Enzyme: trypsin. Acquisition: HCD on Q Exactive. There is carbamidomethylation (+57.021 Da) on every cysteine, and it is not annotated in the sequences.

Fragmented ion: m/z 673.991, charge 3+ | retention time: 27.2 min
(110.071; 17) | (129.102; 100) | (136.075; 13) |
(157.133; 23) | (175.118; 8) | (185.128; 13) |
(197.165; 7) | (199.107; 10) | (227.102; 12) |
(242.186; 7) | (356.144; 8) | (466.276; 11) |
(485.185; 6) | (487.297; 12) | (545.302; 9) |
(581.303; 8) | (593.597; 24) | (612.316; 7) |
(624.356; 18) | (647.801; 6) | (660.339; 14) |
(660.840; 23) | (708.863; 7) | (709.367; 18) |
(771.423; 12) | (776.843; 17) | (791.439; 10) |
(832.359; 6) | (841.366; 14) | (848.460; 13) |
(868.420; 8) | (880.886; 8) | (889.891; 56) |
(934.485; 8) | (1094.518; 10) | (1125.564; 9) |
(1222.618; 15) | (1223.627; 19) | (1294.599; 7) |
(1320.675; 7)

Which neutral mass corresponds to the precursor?
The m/z less the proton mass (1.00728), all multiplied by 3, is 2018.951 Da.

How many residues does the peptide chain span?
Residue count: 16.

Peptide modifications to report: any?
No modifications to list.

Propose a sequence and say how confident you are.
KLPEEEAECYFHSRPK, probability 99%

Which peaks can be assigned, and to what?
m/z 487.297: y(4)
m/z 624.356: y(5)
m/z 771.423: y(6)
m/z 934.485: y(7)
m/z 1094.518: y(8)
m/z 1294.599: y(10)
m/z 647.801: y(10)++
m/z 776.843: y(12)++
m/z 841.366: y(13)++
m/z 889.891: y(14)++
m/z 593.597: y(14)+++
m/z 242.186: b(2)
m/z 129.102: y(1)-H2O
m/z 832.359: y(13)-H2O++
m/z 880.886: y(14)-H2O++
m/z 356.144: int. PEE
m/z 485.185: int. PEEE
m/z 110.071: H immonium
m/z 136.075: Y immonium
Looks chimeric with: VKQDMPPPGGYGPIDYKR/3 at m/z 673.34, with y(1) 175.118, y(3) 466.276, y(4) 581.303, y(6) 791.439, y(7) 848.460, y(10) 1125.564, y(11) 1222.618